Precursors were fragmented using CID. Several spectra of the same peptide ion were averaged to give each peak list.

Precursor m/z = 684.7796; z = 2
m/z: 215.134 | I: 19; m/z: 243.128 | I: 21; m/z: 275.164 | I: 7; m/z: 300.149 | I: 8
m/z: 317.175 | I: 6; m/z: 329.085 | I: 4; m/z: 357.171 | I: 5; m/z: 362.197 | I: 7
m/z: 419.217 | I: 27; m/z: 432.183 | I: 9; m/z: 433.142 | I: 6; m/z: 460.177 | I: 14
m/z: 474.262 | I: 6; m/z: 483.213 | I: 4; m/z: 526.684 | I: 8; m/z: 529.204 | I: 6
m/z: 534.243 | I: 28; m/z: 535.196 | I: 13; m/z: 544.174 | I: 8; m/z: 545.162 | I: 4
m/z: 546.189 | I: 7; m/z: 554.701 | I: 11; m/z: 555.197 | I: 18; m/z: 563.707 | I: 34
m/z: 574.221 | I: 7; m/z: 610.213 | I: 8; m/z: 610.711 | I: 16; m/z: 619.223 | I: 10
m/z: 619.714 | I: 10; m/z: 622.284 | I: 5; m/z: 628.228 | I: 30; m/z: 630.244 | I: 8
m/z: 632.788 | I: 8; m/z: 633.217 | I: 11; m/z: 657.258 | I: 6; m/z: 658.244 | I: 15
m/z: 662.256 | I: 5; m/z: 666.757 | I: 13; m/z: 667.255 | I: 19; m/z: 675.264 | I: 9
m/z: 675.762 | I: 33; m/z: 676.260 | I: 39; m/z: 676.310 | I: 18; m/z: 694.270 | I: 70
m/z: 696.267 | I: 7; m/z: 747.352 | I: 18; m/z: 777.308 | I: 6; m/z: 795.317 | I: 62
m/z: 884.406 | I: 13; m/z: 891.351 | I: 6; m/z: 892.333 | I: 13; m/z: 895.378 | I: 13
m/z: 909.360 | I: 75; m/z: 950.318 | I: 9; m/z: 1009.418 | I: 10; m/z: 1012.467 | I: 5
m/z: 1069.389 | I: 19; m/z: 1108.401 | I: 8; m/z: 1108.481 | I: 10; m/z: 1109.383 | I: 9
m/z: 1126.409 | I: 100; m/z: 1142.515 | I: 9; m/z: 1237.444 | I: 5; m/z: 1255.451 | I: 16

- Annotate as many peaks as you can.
  215.134	a2
243.128	b2
275.164	y3
300.149	b3
362.197	y4
419.217	y5
432.183	a4
433.142	internal-GC(+57.02)NT
460.177	b4
526.684	y10-NH3^2
534.243	y6
535.196	y10^2
554.701	y11-H2O^2
555.197	y11-NH3^2
563.707	y11^2
574.221	b5
619.223	y12-H2O^2
619.714	y12-NH3^2
628.228	y12^2
657.258	b6-H2O
658.244	b6-NH3
675.264	b6
675.762	p-H2O^2
676.260	p-NH3^2
694.270	y7
777.308	y8-H2O
795.317	y8
891.351	y9-H2O
892.333	y9-NH3
909.360	y9
950.318	b8
1069.389	y10
1108.401	y11-H2O
1109.383	y11-NH3
1126.409	y11
1237.444	y12-H2O
1255.451	y12

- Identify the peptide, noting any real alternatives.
  LEGC(+57.02)NTC(+57.02)DGSGAK, 99%

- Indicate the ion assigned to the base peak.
  The peak at m/z 1126.409 is y11: the last 11 residues (GCNTCDGSGAK), charge 1+.

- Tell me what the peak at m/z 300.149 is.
  m/z 300.149 is assigned as b3, that is, the first 3 residues (LEG), charge 1+.

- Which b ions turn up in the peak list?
  b2, b3, b4, b5, b6 and b8.